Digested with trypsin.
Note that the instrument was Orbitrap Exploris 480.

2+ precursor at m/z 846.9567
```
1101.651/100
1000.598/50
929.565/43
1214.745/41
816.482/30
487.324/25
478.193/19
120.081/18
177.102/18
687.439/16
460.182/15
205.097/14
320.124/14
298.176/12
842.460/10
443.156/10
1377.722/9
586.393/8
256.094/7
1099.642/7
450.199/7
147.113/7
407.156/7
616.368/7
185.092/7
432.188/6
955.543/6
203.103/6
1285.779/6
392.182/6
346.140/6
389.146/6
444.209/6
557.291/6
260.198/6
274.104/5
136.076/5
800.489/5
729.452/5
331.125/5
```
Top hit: TTLYDVAEAIELVQK [0.99]
Mods: none
Molecular formula: C76H125N17O26
Neutral mass: 1691.899 Da
Order not shown by the fragments: Y4-D5, V6-E8, L12-Q14
Ion assignments: 487.324 y4; 298.176 b3-H2O; 1377.722 y12; 1099.642 y10; 147.113 y1; 616.368 y5; 185.092 b2-H2O; 203.103 b2; 136.076 immonium Y; 800.489 y7; 729.452 y6